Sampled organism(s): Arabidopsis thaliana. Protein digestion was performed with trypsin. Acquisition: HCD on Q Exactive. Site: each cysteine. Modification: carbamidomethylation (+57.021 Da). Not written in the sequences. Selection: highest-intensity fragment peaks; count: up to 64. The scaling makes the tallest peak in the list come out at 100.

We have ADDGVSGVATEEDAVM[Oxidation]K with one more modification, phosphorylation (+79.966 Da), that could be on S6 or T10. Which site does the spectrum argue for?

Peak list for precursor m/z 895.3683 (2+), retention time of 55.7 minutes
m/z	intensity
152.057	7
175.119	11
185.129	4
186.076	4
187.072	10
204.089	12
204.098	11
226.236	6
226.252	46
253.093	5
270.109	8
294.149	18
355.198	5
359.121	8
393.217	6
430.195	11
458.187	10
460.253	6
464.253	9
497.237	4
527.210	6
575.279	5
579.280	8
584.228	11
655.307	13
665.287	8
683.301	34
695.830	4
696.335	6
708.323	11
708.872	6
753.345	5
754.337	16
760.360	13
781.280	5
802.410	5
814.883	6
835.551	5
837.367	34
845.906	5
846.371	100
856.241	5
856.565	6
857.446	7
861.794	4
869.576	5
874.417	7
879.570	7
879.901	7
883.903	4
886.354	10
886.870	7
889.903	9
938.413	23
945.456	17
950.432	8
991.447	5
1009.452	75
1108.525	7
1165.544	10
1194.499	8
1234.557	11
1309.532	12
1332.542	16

Site: S6. Peptide: ADDGVS[Phospho]GVATEEDAVM[Oxidation]K. Ion evidence (y8 at 938.413, y9 at 1009.452 and y11 at 1165.544) fits S6, not T10.

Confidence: 99%
Fragment matches:
y2 +M[Oxidation]K 294.149
y3 +V 393.217
y4 +A 464.253
y5 +D 579.280
y6 +E 708.323
y7 +E 837.367
y8 +T 938.413
y9 +A 1009.452
y10 +V 1108.525
y11 +G 1165.544
y12 +S[Phospho] 1332.542
b2 +AD 187.072
b4 +DG 359.121
b5 +V 458.187
b8 +S[Phospho]GV 781.280
y8-CH4SO 874.417
y9-CH4SO 945.456
y9-H2O 991.447
y12-H3PO4 1234.557
y14-H3PO4^2 695.830
y15-H3PO4^2 753.345
b6-H3PO4 527.210
b7-H3PO4 584.228
b8-H3PO4 683.301
b9-H3PO4 754.337
a5 430.195
p-H3PO4^2 846.371
p-H2O^2 886.354
y14-H3PO4^2 M+1 696.335